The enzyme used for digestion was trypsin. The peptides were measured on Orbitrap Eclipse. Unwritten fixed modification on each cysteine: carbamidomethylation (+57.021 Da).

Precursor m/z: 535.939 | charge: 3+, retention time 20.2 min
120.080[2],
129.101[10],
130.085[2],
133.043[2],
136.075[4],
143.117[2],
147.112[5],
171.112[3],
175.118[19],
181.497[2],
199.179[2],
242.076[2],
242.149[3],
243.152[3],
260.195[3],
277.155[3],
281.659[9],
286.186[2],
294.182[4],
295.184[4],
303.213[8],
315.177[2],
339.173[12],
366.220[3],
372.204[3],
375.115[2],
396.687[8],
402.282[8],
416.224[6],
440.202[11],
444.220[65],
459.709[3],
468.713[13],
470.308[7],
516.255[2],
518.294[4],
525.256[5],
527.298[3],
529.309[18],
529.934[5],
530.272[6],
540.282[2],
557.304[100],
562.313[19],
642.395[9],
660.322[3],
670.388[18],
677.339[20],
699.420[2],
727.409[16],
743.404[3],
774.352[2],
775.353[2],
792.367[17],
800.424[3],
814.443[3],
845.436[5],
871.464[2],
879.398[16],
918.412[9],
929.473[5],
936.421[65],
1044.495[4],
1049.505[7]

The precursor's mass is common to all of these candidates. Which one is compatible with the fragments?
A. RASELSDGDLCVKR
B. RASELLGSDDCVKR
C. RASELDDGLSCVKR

Answer: B (RASELLGSDDCVKR).

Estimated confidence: very strong, 99%
Peak assignments: Imm-C(cam) 133.04, int. LG-CO 143.12, int. LG 171.11, y(1) 175.12, y(4)^2 281.66, y(2)-NH3 286.19, y(2) 303.21, b(3) 315.18, y(5)^2 339.17, int. GSDD 375.12, y(6)^2 396.69, y(3) 402.28, a(4) 416.22, y(7)^2 440.20, b(4) 444.22, y(8)-H2O^2 459.71, y(8)^2 468.71, y(9)-H2O^2 516.26, y(9)^2 525.26, a(5) 529.31, precursor-H2O^3 529.93, precursor-H2O^3 13C 530.27, b(5)-NH3 540.28, b(5) 557.30, y(4) 562.31, a(6) 642.40, b(6) 670.39, y(5) 677.34, b(7) 727.41, y(6)-H2O 774.35, y(6) 792.37, b(8) 814.44, y(7) 879.40, y(8)-H2O 918.41, b(9) 929.47, y(8) 936.42, b(10) 1044.50, y(9) 1049.51